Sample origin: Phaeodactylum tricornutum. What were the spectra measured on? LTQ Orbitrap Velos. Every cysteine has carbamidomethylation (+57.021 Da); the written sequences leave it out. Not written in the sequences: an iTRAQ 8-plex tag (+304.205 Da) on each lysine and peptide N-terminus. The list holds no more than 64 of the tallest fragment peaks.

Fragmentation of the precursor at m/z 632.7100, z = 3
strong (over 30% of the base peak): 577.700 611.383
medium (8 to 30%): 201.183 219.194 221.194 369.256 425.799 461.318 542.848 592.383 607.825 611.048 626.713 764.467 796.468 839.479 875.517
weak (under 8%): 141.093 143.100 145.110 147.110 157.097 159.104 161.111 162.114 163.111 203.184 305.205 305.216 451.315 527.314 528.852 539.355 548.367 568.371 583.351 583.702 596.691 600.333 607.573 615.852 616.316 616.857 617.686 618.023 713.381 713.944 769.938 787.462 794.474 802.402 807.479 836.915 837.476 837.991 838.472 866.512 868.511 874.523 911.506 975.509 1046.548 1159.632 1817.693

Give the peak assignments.
prec-64^3: 611.383
prec-18^3: 626.713
b(3)^2: 461.318
b(1)^2: 369.256
b(4)^2: 542.848
b(2)^2: 425.799
b(5)^2: 592.383
y(6): 1046.548
y(7): 1159.632
y(3): 713.381
y(5): 975.509
intact tag: 305.216
y(5)-64: 911.506

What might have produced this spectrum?
* KIAYVKDM(ox): firm

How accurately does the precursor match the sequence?
The expected m/z is 632.7179, making the error -12.5 ppm.

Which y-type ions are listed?
y3, y5, y6 and y7.

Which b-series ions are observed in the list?
b1, b2, b3, b4 and b5.

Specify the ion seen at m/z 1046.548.
Peak m/z 1046.548 -> y(6): the last 6 residues (AYVKDM), charge 1+.